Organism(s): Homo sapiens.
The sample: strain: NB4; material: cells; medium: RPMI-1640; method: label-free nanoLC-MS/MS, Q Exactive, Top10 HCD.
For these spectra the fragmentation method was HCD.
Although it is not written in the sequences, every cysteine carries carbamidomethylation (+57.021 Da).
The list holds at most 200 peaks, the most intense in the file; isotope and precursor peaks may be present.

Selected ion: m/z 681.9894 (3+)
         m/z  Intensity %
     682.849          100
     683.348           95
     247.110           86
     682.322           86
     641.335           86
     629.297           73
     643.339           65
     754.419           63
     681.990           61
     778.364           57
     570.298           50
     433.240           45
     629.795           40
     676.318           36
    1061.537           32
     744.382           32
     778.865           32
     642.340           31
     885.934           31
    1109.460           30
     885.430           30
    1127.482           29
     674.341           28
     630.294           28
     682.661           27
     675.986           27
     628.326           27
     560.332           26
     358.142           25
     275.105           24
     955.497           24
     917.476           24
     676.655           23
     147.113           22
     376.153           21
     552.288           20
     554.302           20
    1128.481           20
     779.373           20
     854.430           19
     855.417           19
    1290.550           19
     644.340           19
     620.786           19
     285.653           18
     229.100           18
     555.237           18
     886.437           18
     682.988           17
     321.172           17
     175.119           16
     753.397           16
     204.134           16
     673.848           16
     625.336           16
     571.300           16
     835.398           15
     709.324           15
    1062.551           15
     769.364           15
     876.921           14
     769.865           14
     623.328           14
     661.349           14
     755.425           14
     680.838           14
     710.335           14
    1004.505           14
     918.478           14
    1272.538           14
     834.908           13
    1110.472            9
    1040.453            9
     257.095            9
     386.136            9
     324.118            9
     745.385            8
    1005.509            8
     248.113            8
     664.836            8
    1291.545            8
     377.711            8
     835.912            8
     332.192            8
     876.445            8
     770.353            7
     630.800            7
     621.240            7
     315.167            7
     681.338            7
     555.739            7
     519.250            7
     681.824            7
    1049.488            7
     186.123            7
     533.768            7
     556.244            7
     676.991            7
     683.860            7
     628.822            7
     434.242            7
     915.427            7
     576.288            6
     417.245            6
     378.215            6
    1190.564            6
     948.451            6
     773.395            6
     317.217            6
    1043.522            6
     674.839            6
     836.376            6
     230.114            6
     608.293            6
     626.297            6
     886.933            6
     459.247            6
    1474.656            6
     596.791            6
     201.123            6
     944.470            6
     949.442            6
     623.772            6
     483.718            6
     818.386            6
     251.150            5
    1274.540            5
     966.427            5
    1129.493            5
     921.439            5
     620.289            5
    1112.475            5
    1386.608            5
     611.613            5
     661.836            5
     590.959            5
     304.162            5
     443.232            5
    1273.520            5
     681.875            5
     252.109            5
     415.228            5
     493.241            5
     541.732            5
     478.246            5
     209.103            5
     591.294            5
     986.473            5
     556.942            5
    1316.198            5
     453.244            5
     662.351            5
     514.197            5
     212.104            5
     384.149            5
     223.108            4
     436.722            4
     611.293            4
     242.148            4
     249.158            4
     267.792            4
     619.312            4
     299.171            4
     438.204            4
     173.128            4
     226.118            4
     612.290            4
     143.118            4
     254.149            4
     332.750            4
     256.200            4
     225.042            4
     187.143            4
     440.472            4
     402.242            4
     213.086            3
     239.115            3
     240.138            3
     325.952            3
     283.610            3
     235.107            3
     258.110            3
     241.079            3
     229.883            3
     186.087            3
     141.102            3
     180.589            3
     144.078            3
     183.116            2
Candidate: CLTLHN[Deamidated]NEGSYLAHTQGK
Probability: 0.60
Alternatives: CLTLHNN[Deamidated]EGSYLAHTQGK 0.35
The doubt is over which residue is modified.
Protein: Splicing factor 3A subunit 2 (SF3A2, Q15428)
Explained peaks, taking the likeliest candidate: y1 147.11 | internal-QG 186.09 | y2-18 186.12 | y2 204.13 | internal-AH 209.10 | internal-TQ-18 212.10 | internal-TQ 230.11 | internal-HT 239.12 | internal-LH 251.15 | y5^2 285.65 | y3-17 315.17 | y6^2 321.17 | y3 332.19 | y7^2 377.71 | y7^2 M+1 378.22 | y4-18 415.23 | y4 433.24 | y4 M+1 434.24 | y8^2 459.25 | y5-18 552.29 | b10-18^2 555.24 | b10-18^2 M+1 555.74 | b10-18^2 M+2 556.24 | y5 570.30 | y5 M+1 571.30 | y6-18 623.33 | y6 641.34 | y6 M+1 642.34 | prec-18^3 675.99 | prec-18^3 M+1 676.32 | prec-18^3 M+2 676.66 | prec-18^3 M+3 676.99 | prec^3 681.99 | prec^3 M+1 682.32 | prec^3 M+2 682.66 | y7 754.42 | y7 M+1 755.43 | y15^2 835.40 | b7-18 836.38 | y16-18^2 876.92 | y8 917.48 | y8 M+1 918.48 | y9 1004.51 | y9 M+1 1005.51 | b9 1040.45 | y10-18 1043.52 | y10 1061.54 | b10-18 1109.46 | b10-18 M+1 1110.47 | b10 1127.48 | b10 M+1 1128.48 | b10 M+2 1129.49 | b11-18 1272.54 | b11-17 1273.52 | b11 1290.55 | b11 M+1 1291.55 | b12-17 1386.61 | b13 1474.66